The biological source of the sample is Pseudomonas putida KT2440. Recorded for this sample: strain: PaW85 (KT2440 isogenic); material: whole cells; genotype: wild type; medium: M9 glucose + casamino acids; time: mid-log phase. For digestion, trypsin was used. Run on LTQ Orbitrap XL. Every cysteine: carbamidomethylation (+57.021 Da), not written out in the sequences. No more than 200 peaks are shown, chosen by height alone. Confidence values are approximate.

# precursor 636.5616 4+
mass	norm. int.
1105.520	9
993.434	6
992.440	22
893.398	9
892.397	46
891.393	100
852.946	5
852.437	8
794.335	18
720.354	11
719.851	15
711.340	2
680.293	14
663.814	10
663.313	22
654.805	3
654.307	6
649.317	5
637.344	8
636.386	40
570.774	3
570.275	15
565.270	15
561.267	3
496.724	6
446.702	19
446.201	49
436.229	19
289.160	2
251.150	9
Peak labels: {"891.393": "y8", "446.201": "y8^2+", "892.397": "y8 isotope", "992.440": "y9", "663.313": "b12^2+", "436.229": "y4", "446.702": "y8^2+ isotope", "794.335": "y7", "719.851": "b13^2+", "570.275": "b11^2+", "565.270": "y5", "680.293": "y6", "720.354": "b13^2+ isotope", "663.814": "b12^2+ isotope", "251.150": "b2", "1105.520": "y10", "893.398": "y8 2nd isotope", "496.724": "y9^2+", "654.307": "b12-H2O^2+", "993.434": "y9 isotope", "654.805": "b12-H2O^2+ isotope", "570.774": "b11^2+ isotope", "561.267": "b11-H2O^2+", "711.340": "b13-NH3^2+", "289.160": "y3"}
Leading candidate: IHKNDAATSNSWLLTPNDEFGGR, probability 0.99
Precursor mass error: -1.1 ppm | Intensity explained: 87% | From protein: Uncharacterized protein (PP_5488, A0A140FW42) | Organism: Pseudomonas putida | Neutral mass: 2542.217 Da | Order taken from the database: I1-H2, K3-S11, G21-R23